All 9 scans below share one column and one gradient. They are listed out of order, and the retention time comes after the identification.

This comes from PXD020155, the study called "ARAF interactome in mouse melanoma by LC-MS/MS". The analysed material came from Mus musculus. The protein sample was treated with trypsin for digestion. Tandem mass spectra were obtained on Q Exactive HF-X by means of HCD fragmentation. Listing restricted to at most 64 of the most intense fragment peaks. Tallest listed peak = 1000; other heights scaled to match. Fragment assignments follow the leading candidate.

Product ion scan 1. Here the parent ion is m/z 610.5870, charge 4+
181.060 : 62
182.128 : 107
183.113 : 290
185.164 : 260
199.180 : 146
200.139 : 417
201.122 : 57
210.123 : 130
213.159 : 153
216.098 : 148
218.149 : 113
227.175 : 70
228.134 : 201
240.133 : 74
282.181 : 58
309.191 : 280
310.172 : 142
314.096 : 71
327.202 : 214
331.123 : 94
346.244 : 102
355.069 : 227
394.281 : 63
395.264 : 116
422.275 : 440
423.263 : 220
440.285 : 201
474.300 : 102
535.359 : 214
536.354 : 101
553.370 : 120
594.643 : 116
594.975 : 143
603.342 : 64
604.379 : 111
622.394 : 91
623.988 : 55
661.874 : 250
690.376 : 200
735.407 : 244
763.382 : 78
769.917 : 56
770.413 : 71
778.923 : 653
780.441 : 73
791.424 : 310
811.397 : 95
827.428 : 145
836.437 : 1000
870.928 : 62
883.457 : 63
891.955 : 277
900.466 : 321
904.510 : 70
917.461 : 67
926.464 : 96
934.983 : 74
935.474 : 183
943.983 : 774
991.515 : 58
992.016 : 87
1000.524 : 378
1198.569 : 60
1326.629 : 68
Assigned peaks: y2 218.15, y3 346.24, y4 474.30, y5 603.34, y6 690.38, y7 791.42, y8 904.51, y11(2+) 661.87, y12(2+) 735.41, y13(2+) 778.92, y14(2+) 836.44, y15(2+) 900.47, y16(2+) 943.98, y17(2+) 1000.52, b2 228.13, b3 327.20, b4 440.29, b5 553.37, y2-17 201.12, y13-18(2+) 769.92, y13-17(2+) 770.41, y14-18(2+) 827.43, y15-17(2+) 891.96, y16-18(2+) 934.98, y16-17(2+) 935.47, y17-18(2+) 991.52, y17-17(2+) 992.02, b2-18 210.12, b3-18 309.19, b3-17 310.17, b4-18 422.28, b4-17 423.26, b5-18 535.36, b6-18 622.39, a2 200.14, VI-28 internal 185.16, IL-28 internal 199.18, VI internal 213.16, SQ internal 216.10, IL internal 227.18, SQD internal 331.12
ID: QVVILSQDSFYRVLTSEQKAK
Conf.: 0.99
Runners-up: none in contention
Retention time: 69.0 min

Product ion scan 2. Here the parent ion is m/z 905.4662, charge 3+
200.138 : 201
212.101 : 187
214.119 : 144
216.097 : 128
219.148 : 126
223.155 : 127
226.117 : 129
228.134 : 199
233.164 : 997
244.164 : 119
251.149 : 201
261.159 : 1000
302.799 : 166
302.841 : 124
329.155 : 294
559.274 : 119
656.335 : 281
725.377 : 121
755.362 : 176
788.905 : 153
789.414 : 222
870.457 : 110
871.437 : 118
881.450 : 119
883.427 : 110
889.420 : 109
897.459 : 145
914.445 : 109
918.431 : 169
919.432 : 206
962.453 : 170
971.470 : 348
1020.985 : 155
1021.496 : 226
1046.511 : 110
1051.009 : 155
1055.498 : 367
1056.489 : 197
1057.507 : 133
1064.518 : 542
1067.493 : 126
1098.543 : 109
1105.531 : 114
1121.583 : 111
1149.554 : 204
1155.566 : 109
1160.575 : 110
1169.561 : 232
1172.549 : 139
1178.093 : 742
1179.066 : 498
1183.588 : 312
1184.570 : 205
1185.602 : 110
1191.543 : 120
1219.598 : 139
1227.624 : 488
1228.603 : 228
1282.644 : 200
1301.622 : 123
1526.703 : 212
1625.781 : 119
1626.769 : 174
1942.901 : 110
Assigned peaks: y6 755.36, y7 918.43, y8 1055.50, y9 1183.59, y10 1282.64, y12 1526.70, y13 1625.78, y15(2+) 914.45, y16(2+) 971.47, y17(2+) 1020.99, y18(2+) 1064.52, y20(2+) 1149.55, y21(2+) 1178.09, y22(2+) 1227.62, b2 261.16, y16-18(2+) 962.45, y21-17(2+) 1169.56, b9-17 870.46, a2 233.16, VN internal 214.12, NT internal 216.10, GGL internal 228.13, y17(2+) isotope 1021.50
ID: IFVGGLSVNTTVEDVKHYFEQFGK
Conf.: 0.99
Runners-up: none in contention
Retention time: 93.2 min

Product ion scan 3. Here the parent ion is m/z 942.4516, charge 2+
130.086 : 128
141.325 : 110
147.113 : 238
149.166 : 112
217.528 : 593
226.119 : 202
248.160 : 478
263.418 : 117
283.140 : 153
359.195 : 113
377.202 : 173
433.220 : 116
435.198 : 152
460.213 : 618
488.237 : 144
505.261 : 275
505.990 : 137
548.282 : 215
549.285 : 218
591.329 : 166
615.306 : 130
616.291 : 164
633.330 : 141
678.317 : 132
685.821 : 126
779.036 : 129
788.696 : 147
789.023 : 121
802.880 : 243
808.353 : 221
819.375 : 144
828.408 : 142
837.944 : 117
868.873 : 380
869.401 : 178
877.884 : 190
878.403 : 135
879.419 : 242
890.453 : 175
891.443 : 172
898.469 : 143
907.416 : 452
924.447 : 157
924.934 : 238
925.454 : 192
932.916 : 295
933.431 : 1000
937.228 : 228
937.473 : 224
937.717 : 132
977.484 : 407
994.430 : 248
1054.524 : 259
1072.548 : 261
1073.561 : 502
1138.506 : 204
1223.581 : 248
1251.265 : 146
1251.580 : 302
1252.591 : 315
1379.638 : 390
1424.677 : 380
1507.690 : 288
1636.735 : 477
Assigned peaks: y1 147.11, y2 248.16, y3 377.20, y4 505.26, y5 633.33, y8 890.45, y9 977.48, y14 1424.68, b4 460.21, b8 808.35, b9 907.42, b10 994.43, b12 1138.51, b13 1251.58, b14 1379.64, b15 1507.69, b16 1636.74, b17(2+) 869.40, y1-17 130.09, y3-18 359.20, y4-17 488.24, y5-18 615.31, y5-17 616.29, a9 879.42, a13 1223.58, precursor-18(2+) 933.43, b13 isotope 1252.59
ID: RSTDSSSSVSGSLQQETK
Conf.: 0.99
Runners-up: none in contention
Retention time: 26.3 min

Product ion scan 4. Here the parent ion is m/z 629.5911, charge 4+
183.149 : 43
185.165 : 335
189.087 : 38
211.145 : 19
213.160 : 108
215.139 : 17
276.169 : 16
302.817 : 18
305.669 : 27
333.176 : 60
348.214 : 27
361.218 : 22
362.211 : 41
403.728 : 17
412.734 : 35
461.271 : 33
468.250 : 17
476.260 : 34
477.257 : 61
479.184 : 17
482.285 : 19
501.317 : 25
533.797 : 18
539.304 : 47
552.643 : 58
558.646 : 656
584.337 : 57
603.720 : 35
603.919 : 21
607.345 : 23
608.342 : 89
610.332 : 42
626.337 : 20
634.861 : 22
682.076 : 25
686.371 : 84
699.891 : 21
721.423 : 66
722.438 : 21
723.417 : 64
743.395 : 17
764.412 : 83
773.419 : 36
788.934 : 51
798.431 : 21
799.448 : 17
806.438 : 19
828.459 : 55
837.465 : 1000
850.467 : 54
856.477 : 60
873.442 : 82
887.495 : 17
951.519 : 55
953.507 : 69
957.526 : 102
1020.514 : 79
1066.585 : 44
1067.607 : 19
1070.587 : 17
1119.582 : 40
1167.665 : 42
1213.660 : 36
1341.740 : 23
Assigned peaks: y4 482.29, y5 539.30, y6 686.37, y7 799.45, y8 856.48, y9 957.53, y11 1167.67, y11(2+) 584.34, y12(2+) 634.86, y17(3+) 610.33, b2 189.09, b8 873.44, b9 1020.51, b10 1119.58, b21(3+) 743.40, y12-17(2+) 626.34
ID: TSITRQADFVQTPITGIFGGHIR
Conf.: 0.99
Runners-up: none in contention
Retention time: 70.4 min

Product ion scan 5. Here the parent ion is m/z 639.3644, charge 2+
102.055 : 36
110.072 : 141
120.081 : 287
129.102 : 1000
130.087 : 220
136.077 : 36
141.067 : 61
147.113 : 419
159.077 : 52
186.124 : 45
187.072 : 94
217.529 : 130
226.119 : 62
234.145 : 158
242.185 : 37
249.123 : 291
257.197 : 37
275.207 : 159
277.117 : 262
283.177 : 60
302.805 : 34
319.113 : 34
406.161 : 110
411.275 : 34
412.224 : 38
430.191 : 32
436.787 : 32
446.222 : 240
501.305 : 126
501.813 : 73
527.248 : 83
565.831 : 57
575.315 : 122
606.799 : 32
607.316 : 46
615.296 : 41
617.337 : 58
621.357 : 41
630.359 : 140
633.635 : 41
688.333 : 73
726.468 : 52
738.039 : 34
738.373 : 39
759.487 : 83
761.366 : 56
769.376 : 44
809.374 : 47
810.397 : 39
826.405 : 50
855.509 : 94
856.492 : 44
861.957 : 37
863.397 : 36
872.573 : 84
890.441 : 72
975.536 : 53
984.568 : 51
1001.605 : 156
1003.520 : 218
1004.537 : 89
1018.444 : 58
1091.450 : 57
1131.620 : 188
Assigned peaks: y1 147.11, y2 275.21, y6 759.49, y7 872.57, y7(2+) 436.79, y8 1001.61, y8(2+) 501.31, y9(2+) 565.83, b2 277.12, b3 406.16, b7 890.44, b8 1003.52, b9 1131.62, y1-18 129.10, y1-17 130.09, y2-18 257.20, y8-17 984.57, a2 249.12, precursor-18(2+) 630.36, LK internal 242.19, immonium E 102.06, immonium F 120.08
ID: FEELNRTLKK
Conf.: 0.99
Runners-up: none in contention
Retention time: 26.8 min

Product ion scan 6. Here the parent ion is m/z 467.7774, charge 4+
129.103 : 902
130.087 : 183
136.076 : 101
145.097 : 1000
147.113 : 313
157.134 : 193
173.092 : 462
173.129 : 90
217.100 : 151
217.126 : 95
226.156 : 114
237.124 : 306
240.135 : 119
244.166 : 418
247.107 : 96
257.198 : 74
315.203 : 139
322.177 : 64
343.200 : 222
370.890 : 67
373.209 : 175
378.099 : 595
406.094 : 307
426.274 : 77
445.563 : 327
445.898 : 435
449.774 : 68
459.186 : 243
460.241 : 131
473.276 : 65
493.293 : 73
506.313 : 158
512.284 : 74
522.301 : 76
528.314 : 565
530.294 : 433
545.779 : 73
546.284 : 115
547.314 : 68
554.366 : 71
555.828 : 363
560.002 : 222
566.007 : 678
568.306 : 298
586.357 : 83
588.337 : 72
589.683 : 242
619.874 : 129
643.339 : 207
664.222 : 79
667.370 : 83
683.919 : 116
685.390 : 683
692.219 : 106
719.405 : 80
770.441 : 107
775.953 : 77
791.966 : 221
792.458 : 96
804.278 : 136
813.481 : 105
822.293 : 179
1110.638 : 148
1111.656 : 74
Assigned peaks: y1 147.11, y4 460.24, y5 588.34, y6 685.39, y6(2+) 343.20, y7 813.48, y10 1110.64, y10(2+) 555.83, y10(3+) 370.89, y11(2+) 619.87, y12(2+) 683.92, y14(2+) 791.97, y15(3+) 566.01, y16(3+) 589.68, b2 173.09, b4 373.21, b10(2+) 528.31, y1-18 129.10, y1-17 130.09, y6-18 667.37, y10-17(2+) 547.31, a2 145.10, KP internal 226.16, KK internal 257.20, KPTV internal 426.27, SEKK internal 473.28
ID: TALSEKKPTVKPKSPEK
Conf.: 0.95
Runners-up: none in contention
Retention time: 19.8 min

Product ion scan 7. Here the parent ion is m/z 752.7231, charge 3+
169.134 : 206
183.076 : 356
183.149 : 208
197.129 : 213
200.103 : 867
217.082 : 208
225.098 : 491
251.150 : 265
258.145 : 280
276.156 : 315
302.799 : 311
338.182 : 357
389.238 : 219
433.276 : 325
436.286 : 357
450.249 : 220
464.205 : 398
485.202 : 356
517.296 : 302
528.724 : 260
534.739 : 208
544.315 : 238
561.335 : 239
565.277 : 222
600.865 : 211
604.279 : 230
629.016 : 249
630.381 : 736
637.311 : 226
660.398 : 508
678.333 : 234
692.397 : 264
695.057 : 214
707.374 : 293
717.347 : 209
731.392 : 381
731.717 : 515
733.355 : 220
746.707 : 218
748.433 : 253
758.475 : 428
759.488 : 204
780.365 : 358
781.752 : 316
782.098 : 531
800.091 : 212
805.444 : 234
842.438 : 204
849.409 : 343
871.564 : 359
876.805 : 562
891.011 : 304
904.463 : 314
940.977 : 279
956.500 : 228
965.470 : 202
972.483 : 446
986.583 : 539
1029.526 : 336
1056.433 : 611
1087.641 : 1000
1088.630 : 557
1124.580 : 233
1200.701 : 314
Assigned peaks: y2 276.16, y3 389.24, y4 517.30, y5 630.38, y6 758.48, y7 871.56, y7(2+) 436.29, y8 986.58, y9 1087.64, y9(2+) 544.32, y10 1200.70, y10(2+) 600.87, y16(2+) 972.48, b2 200.10, b4 450.25, b5 565.28, b7 780.37, b8(2+) 464.21, b9 1056.43, b9(2+) 528.72, y2-18 258.15, b2-17 183.08, precursor-64(3+) 731.39, precursor-18(3+) 746.71, DT internal 217.08, LH internal 251.15
ID: AQLHDTNM(ox)ELTDLKLQLEK
Conf.: 0.99
Runners-up: none in contention
Retention time: 57.1 min

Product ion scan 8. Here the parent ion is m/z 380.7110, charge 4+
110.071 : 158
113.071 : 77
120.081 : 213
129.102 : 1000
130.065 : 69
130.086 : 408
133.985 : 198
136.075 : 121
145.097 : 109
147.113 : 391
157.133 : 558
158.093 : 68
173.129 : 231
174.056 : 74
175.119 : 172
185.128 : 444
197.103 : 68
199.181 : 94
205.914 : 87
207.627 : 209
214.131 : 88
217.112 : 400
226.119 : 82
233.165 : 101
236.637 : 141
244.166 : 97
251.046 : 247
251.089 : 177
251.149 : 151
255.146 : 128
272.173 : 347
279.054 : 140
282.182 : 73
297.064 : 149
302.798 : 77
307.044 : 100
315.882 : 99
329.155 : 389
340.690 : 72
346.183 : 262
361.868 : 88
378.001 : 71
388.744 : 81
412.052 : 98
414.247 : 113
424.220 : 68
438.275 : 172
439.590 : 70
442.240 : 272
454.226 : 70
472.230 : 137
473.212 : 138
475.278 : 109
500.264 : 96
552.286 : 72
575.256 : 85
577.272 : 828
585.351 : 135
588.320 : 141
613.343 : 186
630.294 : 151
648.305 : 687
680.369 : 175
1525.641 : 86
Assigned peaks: y1 147.11, y3 424.22, y4 552.29, y5 680.37, y5(2+) 340.69, y8(2+) 475.28, b2 214.13, b3 329.16, b4 442.24, y1-18 129.10, y1-17 130.09, b2-17 197.10, a4 414.25, immonium Y 136.08
ID: GRDIEGVIKQYNK
Conf.: 0.99
Runners-up: none in contention
Retention time: 37.6 min

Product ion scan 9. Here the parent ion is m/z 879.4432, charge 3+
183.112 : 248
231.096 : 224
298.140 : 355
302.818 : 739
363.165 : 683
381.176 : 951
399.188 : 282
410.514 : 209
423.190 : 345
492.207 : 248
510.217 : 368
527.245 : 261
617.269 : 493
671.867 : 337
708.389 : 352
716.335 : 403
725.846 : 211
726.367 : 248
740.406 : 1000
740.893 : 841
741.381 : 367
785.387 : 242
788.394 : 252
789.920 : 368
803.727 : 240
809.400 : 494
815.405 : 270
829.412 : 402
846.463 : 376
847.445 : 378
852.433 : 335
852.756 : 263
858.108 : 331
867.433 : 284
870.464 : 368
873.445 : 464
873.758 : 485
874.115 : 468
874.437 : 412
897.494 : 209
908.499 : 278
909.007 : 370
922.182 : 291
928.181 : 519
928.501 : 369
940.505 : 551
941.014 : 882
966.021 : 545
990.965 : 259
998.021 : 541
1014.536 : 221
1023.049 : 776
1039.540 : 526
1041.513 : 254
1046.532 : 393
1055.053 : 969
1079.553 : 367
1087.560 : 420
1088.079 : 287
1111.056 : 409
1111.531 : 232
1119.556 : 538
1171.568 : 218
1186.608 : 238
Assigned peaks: y3 423.19, y5 617.27, y6 716.34, y7 829.41, y9 1039.54, y10 1186.61, y11(2+) 671.87, y12(2+) 740.41, y13(2+) 789.92, y14(2+) 846.46, y16(2+) 940.51, y17(2+) 998.02, y18(2+) 1055.05, y19(2+) 1119.56, y21(3+) 809.40, b3 298.14, b4 399.19, b13(2+) 725.85, y12-64(2+) 708.39, y17-64(2+) 966.02, y18-64(2+) 1023.05, y18-17(2+) 1046.53, y19-64(2+) 1087.56, y19-17(2+) 1111.06, b4-18 381.18, b5-18 510.22, a2 183.11, precursor-64(3+) 858.11, precursor-18(3+) 873.45, precursor-17(3+) 873.76, TE internal 231.10, y16(2+) isotope 941.01
ID: (pyro)-QVSTENDSTLVHRFPLLVGHM(ox)EK
Conf.: 0.99
Runners-up: none in contention
Retention time: 64.8 min